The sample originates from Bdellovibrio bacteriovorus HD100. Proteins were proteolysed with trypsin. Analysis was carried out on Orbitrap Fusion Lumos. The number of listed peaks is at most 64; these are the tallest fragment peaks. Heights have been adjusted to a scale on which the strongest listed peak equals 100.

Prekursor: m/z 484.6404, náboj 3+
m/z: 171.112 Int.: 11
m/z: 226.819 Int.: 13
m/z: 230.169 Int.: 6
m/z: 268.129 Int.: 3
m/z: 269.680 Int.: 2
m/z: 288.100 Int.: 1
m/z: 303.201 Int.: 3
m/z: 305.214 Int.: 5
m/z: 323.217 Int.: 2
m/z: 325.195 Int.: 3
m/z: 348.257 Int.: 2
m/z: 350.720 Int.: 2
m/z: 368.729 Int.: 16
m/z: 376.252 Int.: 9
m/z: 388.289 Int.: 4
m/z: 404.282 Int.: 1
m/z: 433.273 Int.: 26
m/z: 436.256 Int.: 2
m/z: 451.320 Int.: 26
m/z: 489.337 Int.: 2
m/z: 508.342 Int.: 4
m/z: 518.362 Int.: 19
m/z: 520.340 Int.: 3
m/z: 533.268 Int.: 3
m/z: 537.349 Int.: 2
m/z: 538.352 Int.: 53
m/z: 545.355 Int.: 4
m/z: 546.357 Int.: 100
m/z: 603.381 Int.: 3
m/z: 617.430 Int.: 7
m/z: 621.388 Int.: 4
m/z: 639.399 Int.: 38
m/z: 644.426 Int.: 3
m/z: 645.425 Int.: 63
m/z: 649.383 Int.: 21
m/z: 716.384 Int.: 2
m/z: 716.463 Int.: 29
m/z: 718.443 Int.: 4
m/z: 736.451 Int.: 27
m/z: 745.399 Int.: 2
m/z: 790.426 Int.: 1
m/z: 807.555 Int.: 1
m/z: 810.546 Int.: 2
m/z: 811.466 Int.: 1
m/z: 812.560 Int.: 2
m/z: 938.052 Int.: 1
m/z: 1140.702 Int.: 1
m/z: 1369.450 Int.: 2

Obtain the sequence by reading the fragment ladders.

The precursor, m/z 484.6404 with charge state 3+, has neutral mass 1450.899 Da.

y series, reading in from the C-terminus, initial value water plus a proton (19.018):
y1 451.320: +432.302 = K(+304.21)
y2 538.352: +87.032 = S
y3 639.399: +101.047 = T
y4 736.451: +97.052 = P
The whole peptide (MH+) lies 715.46 above the last y ion, matching a gap, not read here

The b ladder begins at 1.007 (a proton) and is read from the N-terminus:
b1 376.252: +375.245 = A with the terminal +304.21
b2 433.273: +57.021 = G
b3 546.357: +113.084 = L/I
b4 645.425: +99.068 = V
b5 716.463: +71.038 = A

The peptide [TMTpro]-AGLVAPTSK[TMTpro] is the match, with a theoretical mass of 1450.900 Da. The steps do not tell L from I, so the letters chosen there are not shown by the ladders.

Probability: 99%
Matched peaks: internal GL = 171.112 | y2++ = 269.680 | whole tag = 305.214 | a1 = 348.257 | y4++ = 368.729 | b1 = 376.252 | b2 = 433.273 | y1 = 451.320 | a3 = 518.362 | y2-H2O = 520.340 | y2 = 538.352 | b3 = 546.357 | a4 = 617.430 | y3-H2O = 621.388 | y3 = 639.399 | b4 = 645.425 | b5 = 716.463 | y4-H2O = 718.443 | y4 = 736.451